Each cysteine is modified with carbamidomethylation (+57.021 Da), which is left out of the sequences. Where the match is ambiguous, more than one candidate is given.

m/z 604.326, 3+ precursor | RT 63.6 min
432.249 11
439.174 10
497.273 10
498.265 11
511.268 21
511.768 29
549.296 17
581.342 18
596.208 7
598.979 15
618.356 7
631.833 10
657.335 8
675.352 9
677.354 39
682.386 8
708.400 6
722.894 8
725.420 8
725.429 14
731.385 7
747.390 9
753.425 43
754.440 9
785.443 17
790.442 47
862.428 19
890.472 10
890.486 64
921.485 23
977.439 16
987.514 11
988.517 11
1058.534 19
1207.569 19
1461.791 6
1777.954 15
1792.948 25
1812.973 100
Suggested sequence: RPLVDTAHMLQSISSR
Confidence: almost certain, 99%
Other candidates: -
Mods: none; Molecular formula: C76H131N25O24S; Intensity explained: 46%; Bond coverage: 8 of 15; Protein: Phage protein (A0A6M4B773); Neutral mass: 1809.956 Da; Stretches of unproven order: R1-D5, I13-R16
Interpreted peaks:
b_9²⁺: 511.268
y_5: 549.296
b_5: 581.342
b_11²⁺: 631.833
b_12²⁺: 675.352
y_6: 677.354
b_6: 682.386
b_13-H2O²⁺: 722.894
a_7: 725.429
b_7: 753.425
y_7: 790.442
b_8: 890.486
y_8: 921.485
y_9: 1058.534

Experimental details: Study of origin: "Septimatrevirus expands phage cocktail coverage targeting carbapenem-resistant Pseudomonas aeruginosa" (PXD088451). Digested with trypsin. Spectra from timsTOF HT.